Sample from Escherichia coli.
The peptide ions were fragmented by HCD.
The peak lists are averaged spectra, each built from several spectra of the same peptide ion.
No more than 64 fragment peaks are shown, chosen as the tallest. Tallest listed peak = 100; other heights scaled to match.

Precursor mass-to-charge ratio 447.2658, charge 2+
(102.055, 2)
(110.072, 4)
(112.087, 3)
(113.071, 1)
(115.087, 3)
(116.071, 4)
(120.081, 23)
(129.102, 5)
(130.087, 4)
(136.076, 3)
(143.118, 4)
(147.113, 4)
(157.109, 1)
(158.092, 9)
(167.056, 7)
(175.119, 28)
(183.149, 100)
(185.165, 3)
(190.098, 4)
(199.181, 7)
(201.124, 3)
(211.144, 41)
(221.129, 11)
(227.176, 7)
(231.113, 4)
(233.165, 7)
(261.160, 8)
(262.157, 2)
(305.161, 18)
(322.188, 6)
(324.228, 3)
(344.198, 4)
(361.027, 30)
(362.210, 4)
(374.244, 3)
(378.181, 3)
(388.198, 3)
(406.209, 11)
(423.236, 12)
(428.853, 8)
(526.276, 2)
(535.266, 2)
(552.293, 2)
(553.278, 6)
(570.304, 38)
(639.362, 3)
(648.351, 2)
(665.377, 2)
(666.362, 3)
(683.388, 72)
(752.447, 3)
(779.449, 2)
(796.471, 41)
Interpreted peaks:
y1 +R	175.119
y2 +F	322.188
y3 +T	423.236
y4 +F	570.304
y5 +L	683.388
y6 +L	796.471
b2 +PL	211.144
b3 +L	324.228
y1-18	157.109
y1-17	158.092
y2-17	305.161
y3-17	406.209
y4-18	552.293
y4-17	553.278
y5-18	665.377
y5-17	666.362
y6-17	779.449
a2	183.149
LL-28 internal	199.181
LL internal	227.176
LF-28 internal	233.165
LF internal	261.160
LFT-18 internal	344.198
LFT internal	362.210
LLF internal	374.244
Imm-R-17	112.087
Imm-F	120.081
Candidate: PLLFTFR
Match confidence: almost certain, 99%
Calculated monoisotopic mass: 892.5171 Da | Intensity explained: 79% | Bonds covered: 6 of 6 | Protein match: 3-dehydroquinate dehydratase (aroD, P05194) | Stretches of unproven order: none